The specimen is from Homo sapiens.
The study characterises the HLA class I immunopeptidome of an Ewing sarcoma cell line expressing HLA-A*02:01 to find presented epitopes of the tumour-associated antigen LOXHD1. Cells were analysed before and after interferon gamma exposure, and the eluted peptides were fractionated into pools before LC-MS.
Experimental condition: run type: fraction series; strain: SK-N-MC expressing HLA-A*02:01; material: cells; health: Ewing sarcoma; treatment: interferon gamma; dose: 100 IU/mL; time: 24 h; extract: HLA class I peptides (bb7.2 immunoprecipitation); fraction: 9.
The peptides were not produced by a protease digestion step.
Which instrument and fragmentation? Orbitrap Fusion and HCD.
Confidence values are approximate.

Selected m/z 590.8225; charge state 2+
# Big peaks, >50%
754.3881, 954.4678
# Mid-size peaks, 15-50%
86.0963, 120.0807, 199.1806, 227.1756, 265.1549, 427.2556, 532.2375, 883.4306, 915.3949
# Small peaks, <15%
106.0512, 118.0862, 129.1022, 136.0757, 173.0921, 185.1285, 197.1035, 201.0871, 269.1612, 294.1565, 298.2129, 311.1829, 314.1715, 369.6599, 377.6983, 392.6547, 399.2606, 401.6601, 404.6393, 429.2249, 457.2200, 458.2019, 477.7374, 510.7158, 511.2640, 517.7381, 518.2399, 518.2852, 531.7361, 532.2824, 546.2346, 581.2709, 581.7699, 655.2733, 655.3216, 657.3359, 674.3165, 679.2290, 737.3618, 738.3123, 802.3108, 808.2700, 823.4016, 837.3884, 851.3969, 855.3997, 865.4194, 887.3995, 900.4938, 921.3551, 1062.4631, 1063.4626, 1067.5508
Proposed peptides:
1. IIAEPGRYYV, probability 99%
Modifications: none
Elemental formula: C56H85N13O15
Monoisotopic mass: 1179.6288 Da
Precursor mass error: +1.4 ppm
Matched intensity: 64%
Bonds covered: 7 of 9
Taxon: Homo sapiens
Annotated peaks:
- 86.0963: immonium L/I
- 118.0862: y1
- 136.0757: immonium Y
- 173.0921: internal-AE-CO
- 185.1285: internal-IA
- 199.1806: a2
- 201.0871: internal-AE
- 227.1756: b2
- 298.2129: b3
- 311.1829: internal-PGR
- 314.1715: internal-IAE
- 377.6983: y6++
- 399.2606: a4
- 427.2556: b4
- 477.7374: y8++
- 532.2824: b9++
- 657.3359: y5
- 737.3618: y6-NH3
- 754.3881: y6
- 865.4194: y7-H2O
- 883.4306: y7
- 900.4938: b8
- 954.4678: y8
- 1067.5508: y9